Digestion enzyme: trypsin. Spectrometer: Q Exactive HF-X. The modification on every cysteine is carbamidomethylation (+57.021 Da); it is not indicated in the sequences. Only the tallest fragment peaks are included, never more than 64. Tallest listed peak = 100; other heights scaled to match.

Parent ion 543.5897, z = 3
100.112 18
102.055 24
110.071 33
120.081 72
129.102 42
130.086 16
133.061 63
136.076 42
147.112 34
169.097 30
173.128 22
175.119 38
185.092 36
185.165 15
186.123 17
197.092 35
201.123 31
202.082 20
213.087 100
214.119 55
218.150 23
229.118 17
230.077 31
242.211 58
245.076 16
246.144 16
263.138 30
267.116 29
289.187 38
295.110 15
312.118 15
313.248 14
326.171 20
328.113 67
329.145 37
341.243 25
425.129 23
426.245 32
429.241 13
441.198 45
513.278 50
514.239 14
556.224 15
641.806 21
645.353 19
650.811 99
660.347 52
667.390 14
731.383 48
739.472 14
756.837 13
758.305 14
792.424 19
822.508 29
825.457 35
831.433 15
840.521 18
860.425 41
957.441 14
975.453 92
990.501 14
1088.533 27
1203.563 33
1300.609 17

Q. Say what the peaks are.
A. int DP (213.087), y12(2+) (650.811), y9 (975.453), F immonium (120.081), int DPD (328.113), b2 (214.119), y6 (660.347), y5 (513.278), y7 (731.383), int DPDL (441.198), y1-18 (129.102), y8 (860.425), y3 (289.187), b3 (329.145), int DP-28 (185.092), b2-17 (197.092), y1 (147.112), y11 (1203.563), H immonium (110.071), y4 (426.245), int ND (230.077), y2-17 (201.123), y10 (1088.533), E immonium (102.055), y2 (218.150), y12-18(2+) (641.806), int PDL (326.171), int ND-28 (202.082), y12 (1300.609), a2 (186.123), int DL (229.118), y1-17 (130.086), int DE (245.076), b3-17 (312.118), y9-18 (957.441), y14-17(2+) (756.837)

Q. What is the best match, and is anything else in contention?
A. VNDPDLDEAFSHAAK (very strong, 99%)

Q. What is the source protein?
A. ESX-3 secretion system protein EccA3 (eccA3, P9WPI3, Mycobacterium tuberculosis), residues 202 to 216.

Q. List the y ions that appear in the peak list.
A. y1, y2, y3, y4, y5, y6, y7, y8, y9, y10, y11 and y12.

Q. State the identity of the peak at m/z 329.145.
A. For m/z 329.145, the assignment is b3: the first 3 residues (VND), charge 1+.

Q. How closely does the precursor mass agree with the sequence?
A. m/z calculated: 543.5899. Resulting error: -0.3 ppm.